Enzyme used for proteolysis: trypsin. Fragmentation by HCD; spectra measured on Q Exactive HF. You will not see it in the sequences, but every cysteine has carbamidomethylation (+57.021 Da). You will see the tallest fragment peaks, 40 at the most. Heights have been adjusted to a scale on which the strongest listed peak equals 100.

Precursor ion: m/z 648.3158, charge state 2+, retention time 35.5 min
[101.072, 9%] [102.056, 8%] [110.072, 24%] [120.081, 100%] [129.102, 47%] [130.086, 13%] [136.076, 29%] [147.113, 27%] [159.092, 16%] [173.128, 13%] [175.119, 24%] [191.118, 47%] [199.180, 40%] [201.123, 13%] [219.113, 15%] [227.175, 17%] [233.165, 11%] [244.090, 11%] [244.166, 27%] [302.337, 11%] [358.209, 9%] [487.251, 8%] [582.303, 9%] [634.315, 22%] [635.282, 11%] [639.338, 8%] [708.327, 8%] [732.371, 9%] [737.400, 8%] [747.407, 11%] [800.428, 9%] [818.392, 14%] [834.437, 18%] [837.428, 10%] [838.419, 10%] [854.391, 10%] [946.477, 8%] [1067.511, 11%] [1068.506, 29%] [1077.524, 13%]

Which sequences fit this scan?
AFDQSLFENPK [almost certain]

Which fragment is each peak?
120.081 is imm F; 129.102 is y1-H2O; 191.118 is a2; 244.166 is y2; 147.113 is y1; 634.315 is y5; 834.437 is y7; 219.113 is b2; 201.123 is int. SL; 130.086 is y1-NH3; 1077.524 is y9; 173.128 is int. SL-CO; 747.407 is y6; 358.209 is y3; 101.072 is imm Q; 102.056 is imm E; 487.251 is y4

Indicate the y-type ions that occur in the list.
y1, y2, y3, y4, y5, y6, y7 and y9.